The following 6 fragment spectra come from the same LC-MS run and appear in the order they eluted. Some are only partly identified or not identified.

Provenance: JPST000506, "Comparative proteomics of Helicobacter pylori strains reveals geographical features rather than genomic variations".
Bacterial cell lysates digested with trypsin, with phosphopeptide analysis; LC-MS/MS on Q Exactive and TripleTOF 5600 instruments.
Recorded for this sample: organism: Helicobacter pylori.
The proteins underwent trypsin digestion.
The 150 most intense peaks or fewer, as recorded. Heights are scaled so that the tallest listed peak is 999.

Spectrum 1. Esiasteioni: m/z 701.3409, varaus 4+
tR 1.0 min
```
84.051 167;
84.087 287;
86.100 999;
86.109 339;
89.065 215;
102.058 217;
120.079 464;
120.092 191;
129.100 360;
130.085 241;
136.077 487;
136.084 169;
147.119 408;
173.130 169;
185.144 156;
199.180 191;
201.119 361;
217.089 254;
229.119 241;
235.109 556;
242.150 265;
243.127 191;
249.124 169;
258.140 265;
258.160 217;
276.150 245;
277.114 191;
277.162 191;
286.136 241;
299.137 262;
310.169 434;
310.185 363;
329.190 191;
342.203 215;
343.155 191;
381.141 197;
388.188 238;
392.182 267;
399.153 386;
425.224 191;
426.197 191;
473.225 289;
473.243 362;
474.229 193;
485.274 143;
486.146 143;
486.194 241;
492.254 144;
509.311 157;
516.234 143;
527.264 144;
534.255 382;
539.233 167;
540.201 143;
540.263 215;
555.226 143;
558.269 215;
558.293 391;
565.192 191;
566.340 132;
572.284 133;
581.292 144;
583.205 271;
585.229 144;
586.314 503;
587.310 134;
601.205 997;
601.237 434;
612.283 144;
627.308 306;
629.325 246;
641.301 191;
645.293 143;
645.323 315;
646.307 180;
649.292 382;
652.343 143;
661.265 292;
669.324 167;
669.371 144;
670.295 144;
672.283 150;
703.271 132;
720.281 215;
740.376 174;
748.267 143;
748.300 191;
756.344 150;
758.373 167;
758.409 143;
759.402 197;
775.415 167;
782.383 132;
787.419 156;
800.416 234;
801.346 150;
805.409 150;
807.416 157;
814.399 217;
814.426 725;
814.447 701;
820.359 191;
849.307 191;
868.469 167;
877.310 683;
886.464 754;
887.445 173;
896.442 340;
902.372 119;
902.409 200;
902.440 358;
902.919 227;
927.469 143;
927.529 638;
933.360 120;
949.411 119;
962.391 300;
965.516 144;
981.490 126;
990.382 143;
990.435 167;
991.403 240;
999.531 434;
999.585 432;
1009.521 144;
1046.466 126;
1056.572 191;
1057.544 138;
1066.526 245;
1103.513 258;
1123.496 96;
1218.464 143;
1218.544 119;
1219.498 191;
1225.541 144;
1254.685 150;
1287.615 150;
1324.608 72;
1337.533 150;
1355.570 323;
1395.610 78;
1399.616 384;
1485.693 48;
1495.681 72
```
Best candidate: SKGDAVSIQLPN[Deamidated]GESDFEILDIYYK
ID confidence: 0.90
Not ruled out: -
Calculated monoisotopic mass: 2801.3647 Da
Protein's organism: Helicobacter pylori
What each peak is:
m/z 473.24: y3 +YYK
m/z 586.31: y4 +I
m/z 814.43: y6 +LD
m/z 927.53: y7 +I
m/z 1056.57: y8 +E
m/z 902.41: y15++
m/z 388.19: b4
m/z 558.29: b6 +AV
m/z 645.32: b7 +S
m/z 758.41: b8 +I
m/z 886.46: b9 +Q
m/z 999.53: b10 +L
m/z 130.09: y1-NH3
m/z 627.31: b7-H2O
m/z 868.47: b9-H2O
m/z 342.20: ILD internal
m/z 392.18: DIY internal
m/z 399.15: PN[Deamidated]GE internal
m/z 86.10: Imm-L/I
m/z 120.08: Imm-F
m/z 136.08: Imm-Y

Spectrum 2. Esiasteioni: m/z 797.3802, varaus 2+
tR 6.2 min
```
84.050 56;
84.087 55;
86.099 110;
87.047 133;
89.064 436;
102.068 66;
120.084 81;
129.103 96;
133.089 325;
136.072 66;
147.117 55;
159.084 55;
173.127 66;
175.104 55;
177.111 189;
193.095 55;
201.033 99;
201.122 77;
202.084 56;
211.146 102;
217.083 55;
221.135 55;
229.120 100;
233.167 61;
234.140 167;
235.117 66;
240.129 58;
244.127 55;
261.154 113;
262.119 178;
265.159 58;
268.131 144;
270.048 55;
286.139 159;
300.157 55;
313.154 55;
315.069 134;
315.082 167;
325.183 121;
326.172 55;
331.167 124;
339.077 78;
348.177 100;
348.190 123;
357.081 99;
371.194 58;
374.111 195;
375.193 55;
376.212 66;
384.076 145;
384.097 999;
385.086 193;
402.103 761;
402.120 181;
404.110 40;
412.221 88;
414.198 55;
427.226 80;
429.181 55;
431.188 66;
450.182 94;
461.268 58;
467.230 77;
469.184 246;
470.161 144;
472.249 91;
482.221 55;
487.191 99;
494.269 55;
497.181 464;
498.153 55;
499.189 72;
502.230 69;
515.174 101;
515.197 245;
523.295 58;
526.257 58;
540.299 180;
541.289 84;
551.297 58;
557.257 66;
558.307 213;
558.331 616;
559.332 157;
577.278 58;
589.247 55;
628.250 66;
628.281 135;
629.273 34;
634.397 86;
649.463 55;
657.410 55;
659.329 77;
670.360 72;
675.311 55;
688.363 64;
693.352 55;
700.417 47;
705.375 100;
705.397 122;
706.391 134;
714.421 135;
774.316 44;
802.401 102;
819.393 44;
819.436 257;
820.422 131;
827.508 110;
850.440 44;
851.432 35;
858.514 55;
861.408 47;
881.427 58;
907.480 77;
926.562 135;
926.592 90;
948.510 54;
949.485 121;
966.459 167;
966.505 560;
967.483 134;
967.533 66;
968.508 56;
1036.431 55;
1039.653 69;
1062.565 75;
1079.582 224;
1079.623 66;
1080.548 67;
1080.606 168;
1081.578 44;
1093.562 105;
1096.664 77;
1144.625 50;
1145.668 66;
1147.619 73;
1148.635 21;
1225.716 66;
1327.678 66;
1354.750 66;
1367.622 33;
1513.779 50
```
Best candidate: C[Pyro-carbamidomethyl]GNSLIFNFPLNSK
ID confidence: 0.75
Not ruled out: -
What each peak is:
m/z 348.19: y3 +NSK
m/z 461.27: y4 +L
m/z 558.33: y5 +P
m/z 705.40: y6 +F
m/z 819.44: y7 +N
m/z 966.51: y8 +F
m/z 1079.58: y9 +I
m/z 540.30: y9++
m/z 201.03: b2 +C[Pyro-carbamidomethyl]G
m/z 315.08: b3 +N
m/z 402.10: b4 +S
m/z 515.20: b5 +L
m/z 628.28: b6 +I
m/z 129.10: y1-H2O
m/z 331.17: y3-NH3
m/z 541.29: y5-NH3
m/z 688.36: y6-NH3
m/z 802.40: y7-NH3
m/z 948.51: y8-H2O
m/z 949.49: y8-NH3
m/z 1062.57: y9-NH3
m/z 384.10: b4-H2O
m/z 385.09: b4-NH3
m/z 497.18: b5-H2O
m/z 374.11: a4
m/z 201.12: SL internal
m/z 202.08: NS internal
m/z 211.15: PL internal
m/z 262.12: FN internal
m/z 412.22: PLNS internal
m/z 86.10: Imm-L/I
m/z 120.08: Imm-F
m/z 559.33: y5 M+1

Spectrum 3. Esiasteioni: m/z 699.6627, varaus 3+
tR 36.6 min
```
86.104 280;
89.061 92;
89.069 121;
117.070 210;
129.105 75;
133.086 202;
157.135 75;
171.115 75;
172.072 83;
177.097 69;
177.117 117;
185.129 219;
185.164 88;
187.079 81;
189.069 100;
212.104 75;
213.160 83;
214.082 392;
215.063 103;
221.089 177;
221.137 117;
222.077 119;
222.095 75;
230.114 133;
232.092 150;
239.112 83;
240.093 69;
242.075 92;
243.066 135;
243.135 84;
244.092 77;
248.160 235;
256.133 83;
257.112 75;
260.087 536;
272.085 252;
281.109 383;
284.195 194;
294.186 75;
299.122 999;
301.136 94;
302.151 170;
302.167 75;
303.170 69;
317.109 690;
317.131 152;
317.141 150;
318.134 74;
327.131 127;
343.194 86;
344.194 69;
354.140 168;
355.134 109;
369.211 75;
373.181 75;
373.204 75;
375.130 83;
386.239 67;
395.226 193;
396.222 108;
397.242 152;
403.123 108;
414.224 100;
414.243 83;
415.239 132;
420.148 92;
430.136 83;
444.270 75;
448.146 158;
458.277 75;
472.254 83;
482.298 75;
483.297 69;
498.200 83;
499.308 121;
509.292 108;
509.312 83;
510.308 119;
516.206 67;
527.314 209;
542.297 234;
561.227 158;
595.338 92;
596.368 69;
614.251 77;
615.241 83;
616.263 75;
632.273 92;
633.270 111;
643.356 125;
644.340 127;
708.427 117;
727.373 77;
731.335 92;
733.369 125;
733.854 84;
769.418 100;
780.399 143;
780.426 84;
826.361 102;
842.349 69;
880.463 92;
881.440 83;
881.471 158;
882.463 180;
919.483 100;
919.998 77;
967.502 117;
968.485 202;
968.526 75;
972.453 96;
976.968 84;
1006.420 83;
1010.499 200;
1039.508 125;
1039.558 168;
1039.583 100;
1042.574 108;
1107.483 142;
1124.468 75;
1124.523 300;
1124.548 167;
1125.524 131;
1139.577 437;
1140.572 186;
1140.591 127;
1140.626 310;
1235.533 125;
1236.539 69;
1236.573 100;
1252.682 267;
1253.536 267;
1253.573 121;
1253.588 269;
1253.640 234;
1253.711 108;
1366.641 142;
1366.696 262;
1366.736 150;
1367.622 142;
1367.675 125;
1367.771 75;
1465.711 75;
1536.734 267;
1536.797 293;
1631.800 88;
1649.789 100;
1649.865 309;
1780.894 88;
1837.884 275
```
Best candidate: [Carbamidomethyl]-SDGMLAVIENETHTFFTK
ID confidence: 0.85
Not ruled out: -
Calculated monoisotopic mass: 2095.9885 Da
What each peak is:
m/z 248.16: y2 +TK
m/z 395.23: y3 +F
m/z 542.30: y4 +F
m/z 643.36: y5 +T
m/z 780.40: y6 +H
m/z 881.44: y7 +T
m/z 1010.50: y8 +E
m/z 1124.55: y9 +N
m/z 1253.57: y10 +E
m/z 1366.64: y11 +I
m/z 1465.71: y12 +V
m/z 733.37: y12++
m/z 1536.80: y13 +A
m/z 1649.87: y14 +L
m/z 1780.89: y15 +M
m/z 1837.88: y16 +G
m/z 976.97: y17++ +D
m/z 260.09: b2 +[Carbamidomethyl]-SD
m/z 317.11: b3 +G
m/z 448.15: b4 +M
m/z 561.23: b5 +L
m/z 632.27: b6 +A
m/z 731.34: b7 +V
m/z 1236.57: y10-NH3
m/z 242.08: b2-H2O
m/z 430.14: b4-H2O
m/z 614.25: b6-H2O
m/z 232.09: a2
m/z 284.20: LAV internal
m/z 302.15: GML internal
m/z 415.24: MLAV internal

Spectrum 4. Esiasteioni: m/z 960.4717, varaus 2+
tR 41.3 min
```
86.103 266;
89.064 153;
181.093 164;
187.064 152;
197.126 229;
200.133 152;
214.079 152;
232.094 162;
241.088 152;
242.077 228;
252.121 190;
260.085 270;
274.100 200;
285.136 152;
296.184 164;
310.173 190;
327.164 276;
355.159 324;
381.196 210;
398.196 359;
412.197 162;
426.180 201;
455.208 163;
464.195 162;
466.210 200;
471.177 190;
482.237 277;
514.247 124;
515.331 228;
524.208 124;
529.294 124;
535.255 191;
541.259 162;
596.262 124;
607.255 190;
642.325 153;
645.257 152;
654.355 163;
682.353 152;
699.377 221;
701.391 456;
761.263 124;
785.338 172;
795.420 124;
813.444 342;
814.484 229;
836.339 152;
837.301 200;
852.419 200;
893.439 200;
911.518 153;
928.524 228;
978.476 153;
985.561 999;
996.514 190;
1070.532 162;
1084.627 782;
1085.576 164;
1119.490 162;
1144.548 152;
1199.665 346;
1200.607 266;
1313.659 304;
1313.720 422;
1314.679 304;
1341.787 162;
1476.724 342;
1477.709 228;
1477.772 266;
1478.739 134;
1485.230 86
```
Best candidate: N[Deamidated]GSIAYNDVGNLWNIIR
ID confidence: 0.95
Not ruled out: -
Calculated monoisotopic mass: 1918.9537 Da
What each peak is:
m/z 515.33: y4
m/z 814.48: y6 +LW
m/z 928.52: y7 +N
m/z 985.56: y8 +G
m/z 1084.63: y9 +V
m/z 1199.67: y10 +D
m/z 1313.72: y11 +N
m/z 260.09: b3 +N[Deamidated]GS
m/z 836.34: b8
m/z 911.52: y7-NH3
m/z 242.08: b3-H2O
m/z 355.16: b4-H2O
m/z 232.09: a3

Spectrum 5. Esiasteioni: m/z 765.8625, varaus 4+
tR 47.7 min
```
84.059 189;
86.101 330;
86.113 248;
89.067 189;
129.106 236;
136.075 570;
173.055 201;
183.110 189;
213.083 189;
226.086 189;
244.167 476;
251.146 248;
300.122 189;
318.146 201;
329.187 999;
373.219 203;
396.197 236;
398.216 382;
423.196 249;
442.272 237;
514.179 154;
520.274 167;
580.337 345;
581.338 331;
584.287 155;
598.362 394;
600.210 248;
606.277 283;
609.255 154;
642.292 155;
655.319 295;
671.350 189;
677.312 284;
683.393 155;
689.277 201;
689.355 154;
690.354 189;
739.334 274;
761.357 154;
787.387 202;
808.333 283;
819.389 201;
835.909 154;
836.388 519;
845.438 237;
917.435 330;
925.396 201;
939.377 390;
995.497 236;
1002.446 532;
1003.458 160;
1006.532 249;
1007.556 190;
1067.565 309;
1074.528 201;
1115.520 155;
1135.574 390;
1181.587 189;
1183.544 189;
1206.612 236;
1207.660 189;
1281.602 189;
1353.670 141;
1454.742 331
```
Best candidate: [Carbamyl]-TIALVGLGDQDTYSETFAEGIFHIYEK
ID confidence: 0.40
Not ruled out: -
What each peak is:
m/z 689.36: y5
m/z 1006.53: y8 +GIF
m/z 1135.57: y9 +E
m/z 1206.61: y10 +A
m/z 1353.67: y11 +F
m/z 1454.74: y12 +T
m/z 835.91: y14++ +SE
m/z 917.44: y15++ +Y
m/z 329.19: b3 +[Carbamyl]-TIA
m/z 442.27: b4 +L
m/z 598.36: b6 +VG
m/z 671.35: y5-H2O
m/z 819.39: y6-NH3
m/z 580.34: b6-H2O
m/z 761.36: precursor-H2O++++
m/z 398.22: IFH internal
m/z 136.08: Imm-Y

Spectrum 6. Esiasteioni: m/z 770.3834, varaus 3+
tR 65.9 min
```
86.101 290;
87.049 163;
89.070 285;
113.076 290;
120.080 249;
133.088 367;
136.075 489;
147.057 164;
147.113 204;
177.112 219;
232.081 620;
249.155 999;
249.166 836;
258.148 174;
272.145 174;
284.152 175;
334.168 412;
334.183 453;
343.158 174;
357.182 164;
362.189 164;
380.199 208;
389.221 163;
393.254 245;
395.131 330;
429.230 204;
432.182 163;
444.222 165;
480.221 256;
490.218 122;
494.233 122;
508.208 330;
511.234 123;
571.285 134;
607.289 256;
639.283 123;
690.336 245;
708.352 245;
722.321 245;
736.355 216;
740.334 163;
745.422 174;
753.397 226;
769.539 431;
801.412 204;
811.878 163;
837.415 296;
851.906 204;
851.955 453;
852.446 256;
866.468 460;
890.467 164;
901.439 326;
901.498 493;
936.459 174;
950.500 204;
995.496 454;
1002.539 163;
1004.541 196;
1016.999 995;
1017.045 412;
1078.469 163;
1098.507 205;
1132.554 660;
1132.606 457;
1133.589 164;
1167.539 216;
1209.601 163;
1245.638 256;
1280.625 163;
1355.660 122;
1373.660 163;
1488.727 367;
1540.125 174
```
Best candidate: [Carbamyl]-LYGMVTLDQIHEIMQTFVK
ID confidence: 0.50
Not ruled out: -
What each peak is:
m/z 147.11: y1 +K
m/z 393.25: y3 +FV
m/z 753.40: y6 +MQT
m/z 866.47: y7 +I
m/z 1488.73: y12
m/z 801.41: y13++ +L
m/z 851.96: y14++ +T
m/z 995.50: y17++ +GMV
m/z 607.29: b5
m/z 708.35: b6 +T
m/z 936.46: b8 +LD
m/z 736.36: y12-NH3++
m/z 490.22: b4-H2O
m/z 690.34: b6-H2O
m/z 494.23: DQIH internal
m/z 511.23: HEIM internal
m/z 120.08: Imm-F
m/z 136.08: Imm-Y